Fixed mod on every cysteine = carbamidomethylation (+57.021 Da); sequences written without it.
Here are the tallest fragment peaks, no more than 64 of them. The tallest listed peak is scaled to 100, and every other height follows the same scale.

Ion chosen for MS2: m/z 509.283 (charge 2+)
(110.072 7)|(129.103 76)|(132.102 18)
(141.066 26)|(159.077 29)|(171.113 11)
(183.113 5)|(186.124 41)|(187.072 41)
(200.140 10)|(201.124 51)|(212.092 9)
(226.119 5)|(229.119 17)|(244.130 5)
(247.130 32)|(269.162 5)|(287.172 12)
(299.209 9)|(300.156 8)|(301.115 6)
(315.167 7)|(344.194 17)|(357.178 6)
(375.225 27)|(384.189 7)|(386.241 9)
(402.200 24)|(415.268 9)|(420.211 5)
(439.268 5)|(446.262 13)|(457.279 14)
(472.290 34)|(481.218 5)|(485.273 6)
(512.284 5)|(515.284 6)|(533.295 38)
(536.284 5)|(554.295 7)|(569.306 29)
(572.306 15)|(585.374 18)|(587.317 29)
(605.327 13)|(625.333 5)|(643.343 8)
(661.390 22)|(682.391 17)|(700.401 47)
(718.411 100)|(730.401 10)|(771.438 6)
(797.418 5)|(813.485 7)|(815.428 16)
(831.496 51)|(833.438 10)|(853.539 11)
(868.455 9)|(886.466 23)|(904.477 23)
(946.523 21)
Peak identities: 132.102 y1 | 159.077 a2 | 171.113 int. LG | 186.124 int. GK | 187.072 b2 | 200.140 int. AK | 229.119 y2-H2O | 244.130 int. KD | 247.130 y2 | 269.162 int. KSA-H2O | 287.172 int. KSA | 299.209 int. LGK | 300.156 b3 | 315.167 int. AKD | 344.194 int. GKSA | 357.178 b4 | 375.225 y3 | 386.241 int. LGKS | 402.200 int. SAKD | 415.268 int. KSAK | 446.262 y4 | 457.279 a5 | 485.273 b5 | 515.284 y5-H2O | 533.295 y5 | 554.295 b6-H2O | 572.306 b6 | 625.333 b7-H2O | 643.343 b7 | 661.390 y6 | 700.401 y7-H2O | 718.411 y7 | 771.438 b8 | 813.485 y8-H2O | 831.496 y8 | 868.455 b9-H2O | 886.466 b9 | 946.523 y9
Assignment: ADLGKSAKDL
Match confidence: 0.99
Chemical formula: C43H76N12O16
Matched intensity: 63%
Bond coverage: 9 of 9
Source protein: Probable voltage-dependent anion-selective channel (vdac-1, Q21752)
Position in protein: 7-16
Organism: Caenorhabditis elegans
Neutral mass: 1016.551 Da

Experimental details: Organism(s): Caenorhabditis elegans. Conditions of this sample: strain: syp-4::ha(ie29); gfp::cosa-1(meIs8); genotype: HA-tagged SYP-4, GFP-tagged COSA-1; material: meiotic nuclei from germline; time: young adult (48 hours after L1); medium: peptone-enriched nematode growth medium with E. coli OP50; treatment: bait: anti-HA antibody (SYP-4::HA); extract: anti-HA immunoprecipitation, in-gel digestion. The digest was prepared with chymotrypsin.